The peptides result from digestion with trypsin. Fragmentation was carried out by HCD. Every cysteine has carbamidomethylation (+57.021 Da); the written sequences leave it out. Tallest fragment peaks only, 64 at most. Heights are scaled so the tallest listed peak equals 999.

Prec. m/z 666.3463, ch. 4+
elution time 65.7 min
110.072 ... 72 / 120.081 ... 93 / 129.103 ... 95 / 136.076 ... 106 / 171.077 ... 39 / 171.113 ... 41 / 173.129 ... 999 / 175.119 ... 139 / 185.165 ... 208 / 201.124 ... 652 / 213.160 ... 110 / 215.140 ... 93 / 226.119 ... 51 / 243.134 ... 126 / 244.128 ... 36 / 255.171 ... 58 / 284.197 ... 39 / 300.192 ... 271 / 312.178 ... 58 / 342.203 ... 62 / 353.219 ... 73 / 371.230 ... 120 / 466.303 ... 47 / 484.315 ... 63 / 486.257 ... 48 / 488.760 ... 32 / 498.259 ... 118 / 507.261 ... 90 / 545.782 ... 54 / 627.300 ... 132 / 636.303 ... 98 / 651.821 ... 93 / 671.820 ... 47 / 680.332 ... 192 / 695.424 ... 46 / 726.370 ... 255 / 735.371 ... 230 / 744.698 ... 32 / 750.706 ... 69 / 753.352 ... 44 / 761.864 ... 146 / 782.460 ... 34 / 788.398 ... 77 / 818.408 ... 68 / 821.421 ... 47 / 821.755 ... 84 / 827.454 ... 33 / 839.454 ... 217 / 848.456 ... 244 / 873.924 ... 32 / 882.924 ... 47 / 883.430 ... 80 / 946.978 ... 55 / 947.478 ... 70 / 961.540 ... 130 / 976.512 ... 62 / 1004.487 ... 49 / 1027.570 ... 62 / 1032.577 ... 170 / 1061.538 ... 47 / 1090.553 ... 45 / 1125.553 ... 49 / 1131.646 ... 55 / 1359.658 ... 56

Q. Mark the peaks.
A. 173.13 is a2 | 201.12 is b2 | 300.19 is b3 | 726.37 is y5 | 839.45 is y6 | 185.17 is internal LV-28 | 680.33 is y11^2 | 761.86 is y12^2 | 175.12 is y1 | 627.30 is y4 | 243.13 is internal IE | 498.26 is y3 | 213.16 is internal LV | 136.08 is imm. Y | 215.14 is internal IE-28 | 651.82 is y10^2 | 821.76 is y20^3 M+1 | 883.43 is y14^2 M+1 | 788.40 is y19^3 | 110.07 is imm. H | 947.48 is y15^2 M+1 | 750.71 is y18^3 | 818.41 is y13^2 | 1027.57 is b9 | 342.20 is internal VIE | 976.51 is y7 | 312.18 is y2 | 1359.66 is y11 | 946.98 is y15^2 | 545.78 is y8^2 | 1125.55 is y18^2 | 1004.49 is y16^2 | 486.26 is internal ELDK | 671.82 is y11-17^2 | 882.92 is y14^2 | 821.42 is y20^3 | 1090.55 is y8 | 753.35 is y12-17^2 | 244.13 is internal DK | 873.92 is y14-18^2 | 488.76 is y7^2

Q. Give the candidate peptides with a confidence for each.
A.
1) SLVIELDKELYGPDNHLVEWHR [secure]
Likely interfering peptide: SLVALLVETQMK/2 at m/z 666.38, with 371.23 is b4 | 484.32 is b5 | 507.26 is y4 | 636.30 is y5 | 735.37 is y6 | 848.46 is y7 | 961.54 is y8 | 1032.58 is y9 | 1131.65 is y10